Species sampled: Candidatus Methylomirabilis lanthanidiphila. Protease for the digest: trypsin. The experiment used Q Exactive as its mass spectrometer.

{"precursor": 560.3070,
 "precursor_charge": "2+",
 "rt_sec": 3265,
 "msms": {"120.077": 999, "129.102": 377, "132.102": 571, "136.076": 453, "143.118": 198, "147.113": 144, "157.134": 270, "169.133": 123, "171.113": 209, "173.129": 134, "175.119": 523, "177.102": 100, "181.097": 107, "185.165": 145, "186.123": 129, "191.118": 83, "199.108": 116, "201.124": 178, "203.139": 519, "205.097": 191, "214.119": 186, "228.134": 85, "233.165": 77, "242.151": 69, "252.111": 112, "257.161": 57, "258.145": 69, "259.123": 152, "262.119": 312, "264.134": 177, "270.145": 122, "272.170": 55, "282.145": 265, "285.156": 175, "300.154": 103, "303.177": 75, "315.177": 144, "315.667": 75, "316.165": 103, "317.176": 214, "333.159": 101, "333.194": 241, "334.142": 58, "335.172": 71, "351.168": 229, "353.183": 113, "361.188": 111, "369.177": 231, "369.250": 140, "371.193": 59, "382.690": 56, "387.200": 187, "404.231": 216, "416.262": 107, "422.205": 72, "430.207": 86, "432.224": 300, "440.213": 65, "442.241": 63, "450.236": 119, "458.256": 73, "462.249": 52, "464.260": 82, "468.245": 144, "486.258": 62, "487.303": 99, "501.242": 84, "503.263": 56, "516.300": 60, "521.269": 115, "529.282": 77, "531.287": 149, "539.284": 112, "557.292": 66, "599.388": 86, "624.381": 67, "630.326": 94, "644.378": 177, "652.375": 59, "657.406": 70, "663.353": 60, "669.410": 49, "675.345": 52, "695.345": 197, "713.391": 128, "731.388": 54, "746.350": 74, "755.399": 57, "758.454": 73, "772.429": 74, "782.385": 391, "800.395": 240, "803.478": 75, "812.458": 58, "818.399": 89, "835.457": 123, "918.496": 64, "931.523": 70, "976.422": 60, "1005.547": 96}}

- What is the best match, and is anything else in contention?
  FGGVAPTTSVAL
Estimated confidence: firm

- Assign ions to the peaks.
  {"y1": 132.102, "a2": 177.102, "y2": 203.139, "b2": 205.097, "b3": 262.119, "a4": 333.194, "b4": 361.188, "a5": 404.231, "b5": 432.224, "b6": 529.282, "b7": 630.326, "b9-18": 800.395, "b9": 818.399}

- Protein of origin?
  IPTL-CTERM protein sorting domain-containing protein (MELA_00855, A0A564ZIL9), residues 174 to 185.

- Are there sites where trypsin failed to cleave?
  There are none.

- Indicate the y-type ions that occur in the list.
  y1 and y2.

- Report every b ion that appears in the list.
  b2, b3, b4, b5, b6, b7 and b9.